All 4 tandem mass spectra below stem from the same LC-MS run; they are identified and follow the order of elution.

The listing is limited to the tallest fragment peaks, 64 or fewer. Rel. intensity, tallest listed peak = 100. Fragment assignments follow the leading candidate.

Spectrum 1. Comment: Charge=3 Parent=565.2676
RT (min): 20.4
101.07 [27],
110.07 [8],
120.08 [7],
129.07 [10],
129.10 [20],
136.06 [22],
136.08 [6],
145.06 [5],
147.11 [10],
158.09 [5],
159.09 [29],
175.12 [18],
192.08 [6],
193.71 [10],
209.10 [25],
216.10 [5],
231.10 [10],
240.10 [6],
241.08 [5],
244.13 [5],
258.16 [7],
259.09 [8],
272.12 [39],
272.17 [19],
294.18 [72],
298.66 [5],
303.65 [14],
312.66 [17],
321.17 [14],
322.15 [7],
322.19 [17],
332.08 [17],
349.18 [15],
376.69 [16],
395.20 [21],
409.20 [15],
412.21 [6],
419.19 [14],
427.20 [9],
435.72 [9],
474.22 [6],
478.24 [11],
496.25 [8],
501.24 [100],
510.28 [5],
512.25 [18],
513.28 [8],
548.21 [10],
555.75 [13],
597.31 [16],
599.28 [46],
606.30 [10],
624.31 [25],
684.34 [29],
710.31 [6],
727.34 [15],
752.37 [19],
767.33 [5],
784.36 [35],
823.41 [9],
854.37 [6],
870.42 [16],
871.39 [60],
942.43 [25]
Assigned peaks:
175.12: y1
349.18: y3
512.25: y4
599.28: y5
727.34: y6
784.36: y7
871.39: y8
942.43: y9
209.10: b2
322.19: b3
496.25: b5
624.31: b6
312.66: b6(2+)
752.37: b7
376.69: b7(2+)
823.41: b8
412.21: b8(2+)
158.09: y1-NH3
710.31: y6-NH3
767.33: y7-NH3
854.37: y8-NH3
478.24: b5-H2O
606.30: b6-H2O
303.65: b6-H2O(2+)
145.06: internal SG
216.10: internal SQ
101.07: imm. Q
110.07: imm. H
136.08: imm. Y
Proposed peptide: AHLSSQQASGQSYSSR
Posterior probability: 0.99
Next best: none
Molecular formula: C68H108N24O27 | Precursor mass error: -0.4 ppm | Share of listed intensity explained: 45% | Protein: Keratin, type I cytoskeletal 16 (KRT16, P08779) | Protein's organism: Homo sapiens

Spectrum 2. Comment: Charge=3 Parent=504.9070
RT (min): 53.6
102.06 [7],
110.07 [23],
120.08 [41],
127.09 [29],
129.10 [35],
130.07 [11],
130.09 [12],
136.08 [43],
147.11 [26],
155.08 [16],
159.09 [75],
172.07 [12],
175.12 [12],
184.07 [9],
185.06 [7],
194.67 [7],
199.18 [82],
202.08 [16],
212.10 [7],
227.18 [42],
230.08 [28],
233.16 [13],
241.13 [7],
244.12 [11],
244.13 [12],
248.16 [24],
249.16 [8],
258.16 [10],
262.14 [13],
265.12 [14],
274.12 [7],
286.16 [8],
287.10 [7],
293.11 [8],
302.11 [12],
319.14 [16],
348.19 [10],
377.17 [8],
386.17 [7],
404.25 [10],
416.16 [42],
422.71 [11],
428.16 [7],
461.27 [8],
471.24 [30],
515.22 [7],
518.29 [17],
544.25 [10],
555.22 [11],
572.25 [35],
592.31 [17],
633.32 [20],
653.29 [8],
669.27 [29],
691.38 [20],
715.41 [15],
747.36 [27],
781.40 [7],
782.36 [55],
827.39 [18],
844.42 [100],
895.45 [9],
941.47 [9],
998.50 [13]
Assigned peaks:
147.11: y1
248.16: y2
404.25: y4
518.29: y5
633.32: y6
747.36: y7
844.42: y8
422.71: y8(2+)
941.47: y9
471.24: y9(2+)
998.50: y10
230.08: b2
416.16: b3
515.22: b4
572.25: b5
129.10: y1-H2O
130.09: y1-NH3
827.39: y8-NH3
555.22: b5-NH3
202.08: a2
544.25: a5
127.09: internal GP-CO
155.08: internal GP
172.07: internal NG
212.10: internal PN
258.16: internal WV-CO
274.12: internal DW-CO
286.16: internal WV
287.10: internal DNG
302.11: internal DW
386.17: internal DNGV
159.09: imm. W
Proposed peptide: NDWVGPPNDNGVTK
Posterior probability: 0.99
Next best: none
Molecular formula: C65H97N19O23 | Precursor mass error: -0.9 ppm | Share of listed intensity explained: 54%

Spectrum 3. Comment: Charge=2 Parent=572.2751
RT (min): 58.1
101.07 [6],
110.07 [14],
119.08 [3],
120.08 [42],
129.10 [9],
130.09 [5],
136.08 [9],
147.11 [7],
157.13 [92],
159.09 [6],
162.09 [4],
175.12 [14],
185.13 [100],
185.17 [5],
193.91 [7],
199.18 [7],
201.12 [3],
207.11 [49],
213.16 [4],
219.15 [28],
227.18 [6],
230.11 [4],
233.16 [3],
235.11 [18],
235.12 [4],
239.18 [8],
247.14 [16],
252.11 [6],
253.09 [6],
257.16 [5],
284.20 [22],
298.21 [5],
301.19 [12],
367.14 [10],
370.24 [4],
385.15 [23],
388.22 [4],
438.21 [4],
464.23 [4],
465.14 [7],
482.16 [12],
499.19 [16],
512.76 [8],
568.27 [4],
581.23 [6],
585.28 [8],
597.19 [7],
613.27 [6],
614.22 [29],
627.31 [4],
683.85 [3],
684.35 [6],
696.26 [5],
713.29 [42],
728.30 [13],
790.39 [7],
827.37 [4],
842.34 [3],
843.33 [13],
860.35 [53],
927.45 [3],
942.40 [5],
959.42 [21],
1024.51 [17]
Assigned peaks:
385.15: y3
499.19: y4
614.22: y5
713.29: y6
860.35: y7
959.42: y8
185.13: b2
284.20: b3
367.14: y3-H2O
482.16: y4-NH3
597.19: y5-NH3
696.26: y6-NH3
842.34: y7-H2O
843.33: y7-NH3
942.40: y8-NH3
157.13: a2
185.17: internal LV-CO
213.16: internal LV
219.15: internal VF-CO
247.14: internal VF
252.11: internal NH
253.09: internal HD
110.07: imm. H
120.08: imm. F
Proposed peptide: ALVFVDNHDN
Posterior probability: 0.99
Next best: none
Molecular formula: C50H74N14O17 | Precursor mass error: +0.0 ppm | Share of listed intensity explained: 65%

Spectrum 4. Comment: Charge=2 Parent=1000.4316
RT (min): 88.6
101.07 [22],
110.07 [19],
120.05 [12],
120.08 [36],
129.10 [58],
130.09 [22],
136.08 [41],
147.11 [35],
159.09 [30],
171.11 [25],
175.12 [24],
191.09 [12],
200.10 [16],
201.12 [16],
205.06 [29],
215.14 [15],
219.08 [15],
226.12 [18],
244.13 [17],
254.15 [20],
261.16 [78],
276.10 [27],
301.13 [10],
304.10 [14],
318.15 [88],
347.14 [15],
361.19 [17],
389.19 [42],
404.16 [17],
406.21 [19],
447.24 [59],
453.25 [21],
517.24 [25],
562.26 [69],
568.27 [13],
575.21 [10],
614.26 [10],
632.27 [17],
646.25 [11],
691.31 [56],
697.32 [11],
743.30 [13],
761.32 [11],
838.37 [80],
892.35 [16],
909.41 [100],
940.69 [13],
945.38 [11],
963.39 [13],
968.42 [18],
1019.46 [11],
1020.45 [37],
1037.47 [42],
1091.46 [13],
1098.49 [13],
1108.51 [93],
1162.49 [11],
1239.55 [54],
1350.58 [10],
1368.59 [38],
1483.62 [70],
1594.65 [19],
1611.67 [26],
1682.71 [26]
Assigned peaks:
147.11: y1
261.16: y2
447.24: y3
562.26: y4
691.31: y5
838.37: y6
909.41: y7
1037.47: y8
1108.51: y9
1239.55: y10
1368.59: y11
1483.62: y12
1611.67: y13
1682.71: y14
171.11: b2
318.15: b3
389.19: b4
517.24: b5
632.27: b6
761.32: b7
892.35: b8
963.39: b9
1091.46: b10
1162.49: b11
129.10: y1-H2O
130.09: y1-NH3
244.13: y2-NH3
1019.46: y8-H2O
1020.45: y8-NH3
1350.58: y11-H2O
1594.65: y13-NH3
254.15: b3-CH4SO
453.25: b5-CH4SO
568.27: b6-CH4SO
614.26: b6-H2O
697.32: b7-CH4SO
743.30: b7-H2O
945.38: b9-H2O
1098.49: b11-CH4SO
361.19: a4
191.09: internal M(ox)A-CO
200.10: internal AQ
205.06: internal GM(ox)
219.08: internal M(ox)A
276.10: internal GM(ox)A
301.13: internal WN
347.14: internal M(ox)AQ
404.16: internal GM(ox)AQ
101.07: imm. Q
120.08: imm. F
159.09: imm. W
Proposed peptide: LGM(ox)AQDEMAQAFEDWNK
Posterior probability: 0.99
Next best: none
Molecular formula: C85H126N22O30S2 | Precursor mass error: +1.7 ppm | Share of listed intensity explained: 88% | Protein: 6-phosphogluconate dehydrogenase, decarboxylating (PGD, P52209) | Protein's organism: Homo sapiens

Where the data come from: Sample organism: Homo sapiens. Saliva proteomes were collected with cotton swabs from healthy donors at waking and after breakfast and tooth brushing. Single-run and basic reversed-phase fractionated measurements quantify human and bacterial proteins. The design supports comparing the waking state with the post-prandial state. Recorded for this sample: material: saliva; clinical group: healthy; fraction: 1. Acquired with HCD fragmentation.